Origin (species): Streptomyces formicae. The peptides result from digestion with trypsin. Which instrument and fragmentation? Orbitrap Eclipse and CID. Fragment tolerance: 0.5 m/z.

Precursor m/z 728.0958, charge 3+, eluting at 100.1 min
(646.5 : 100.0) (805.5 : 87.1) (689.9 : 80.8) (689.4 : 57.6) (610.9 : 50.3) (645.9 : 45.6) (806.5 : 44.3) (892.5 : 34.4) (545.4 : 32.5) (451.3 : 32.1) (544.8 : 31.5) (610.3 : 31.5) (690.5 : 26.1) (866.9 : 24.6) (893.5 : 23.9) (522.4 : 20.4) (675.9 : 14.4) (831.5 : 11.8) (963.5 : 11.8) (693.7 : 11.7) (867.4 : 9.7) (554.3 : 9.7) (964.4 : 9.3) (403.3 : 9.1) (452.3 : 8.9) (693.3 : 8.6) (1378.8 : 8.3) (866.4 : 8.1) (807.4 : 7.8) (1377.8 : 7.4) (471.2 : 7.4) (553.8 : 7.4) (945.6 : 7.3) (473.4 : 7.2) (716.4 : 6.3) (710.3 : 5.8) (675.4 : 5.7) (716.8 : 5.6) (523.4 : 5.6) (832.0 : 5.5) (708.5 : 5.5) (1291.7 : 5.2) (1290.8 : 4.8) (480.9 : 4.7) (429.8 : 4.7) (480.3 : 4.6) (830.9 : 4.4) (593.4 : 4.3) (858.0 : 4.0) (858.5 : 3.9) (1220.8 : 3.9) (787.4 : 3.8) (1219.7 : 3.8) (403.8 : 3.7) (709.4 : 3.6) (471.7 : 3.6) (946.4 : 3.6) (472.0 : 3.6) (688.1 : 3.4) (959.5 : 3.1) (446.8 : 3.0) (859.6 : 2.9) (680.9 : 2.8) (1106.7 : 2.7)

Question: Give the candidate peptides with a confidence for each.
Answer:
#1 (tmtpro)-GAQALLTFLASPDAAK(tmtpro) (prob. 0.99)

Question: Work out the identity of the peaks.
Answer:
m/z 451.3: y1
m/z 522.4: y2
m/z 593.4: y3
m/z 708.5: y4
m/z 805.5: y5
m/z 403.3: y5++
m/z 892.5: y6
m/z 446.8: y6++
m/z 963.5: y7
m/z 858.5: b6
m/z 959.5: b7
m/z 1106.7: b8
m/z 554.3: b8++
m/z 1219.7: b9
m/z 610.3: b9++
m/z 1290.8: b10
m/z 645.9: b10++
m/z 1377.8: b11
m/z 689.9: b11++
m/z 831.5: b14++
m/z 945.6: y7-H2O
m/z 544.8: b8-H2O++
m/z 866.4: b15++ or y14-H2O++
m/z 452.3: y1 isotope
m/z 523.4: y2 isotope
m/z 806.5: y5 isotope
m/z 893.5: y6 isotope
m/z 946.4: y7-H2O isotope
m/z 964.4: y7 isotope

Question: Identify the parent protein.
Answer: Alpha-glucosides-binding periplasmic protein AglE (KY5_3136, A0A291Q9P4), residues 358 to 373; the same sequence is also encoded elsewhere (other genes: 1).

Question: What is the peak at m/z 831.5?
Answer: The peak at m/z 831.5 is the ion b14++, which here means the first 14 residues (GAQALLTFLASPDA), charge 2+.

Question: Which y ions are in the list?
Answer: y1, y2, y3, y4, y5, y6 and y7.

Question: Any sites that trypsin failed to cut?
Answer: None.